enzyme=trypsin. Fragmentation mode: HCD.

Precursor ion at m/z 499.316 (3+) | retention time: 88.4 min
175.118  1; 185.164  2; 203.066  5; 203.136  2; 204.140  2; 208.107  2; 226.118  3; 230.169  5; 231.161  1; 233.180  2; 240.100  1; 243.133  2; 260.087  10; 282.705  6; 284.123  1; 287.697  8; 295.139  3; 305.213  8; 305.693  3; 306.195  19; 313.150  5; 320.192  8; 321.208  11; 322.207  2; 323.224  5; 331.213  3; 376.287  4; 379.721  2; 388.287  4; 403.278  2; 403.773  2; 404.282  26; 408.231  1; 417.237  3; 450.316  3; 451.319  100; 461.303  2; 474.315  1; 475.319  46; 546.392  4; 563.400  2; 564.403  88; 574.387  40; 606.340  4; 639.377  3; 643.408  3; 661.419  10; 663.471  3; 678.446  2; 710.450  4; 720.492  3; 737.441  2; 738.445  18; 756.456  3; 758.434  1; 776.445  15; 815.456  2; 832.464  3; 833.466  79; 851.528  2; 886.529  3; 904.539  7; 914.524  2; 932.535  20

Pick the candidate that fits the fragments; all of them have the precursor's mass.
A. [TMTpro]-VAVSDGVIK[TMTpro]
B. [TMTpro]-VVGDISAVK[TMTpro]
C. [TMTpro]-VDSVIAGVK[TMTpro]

Final answer: A, [TMTpro]-VAVSDGVIK[TMTpro]. Number of matched b and y ions: 12 for A, 2 for B and 4 for C.

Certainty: 99%
Peak labels:
| m/z | ion |
|---|---|
| 203.066 | internal-SD |
| 260.087 | internal-SDG |
| 282.705 | y2²⁺ |
| 305.213 | whole tag |
| 376.287 | a1 |
| 404.282 | b1 |
| 451.319 | y1 |
| 475.319 | b2 |
| 546.392 | a3 |
| 564.403 | y2 |
| 574.387 | b3 |
| 643.408 | b4-H2O |
| 661.419 | b4 |
| 663.471 | y3 |
| 720.492 | y4 |
| 758.434 | b5-H2O |
| 776.445 | b5 |
| 815.456 | b6-H2O |
| 833.466 | b6 |
| 904.539 | y6-H2O |
| 914.524 | b7-H2O |
| 932.535 | b7 |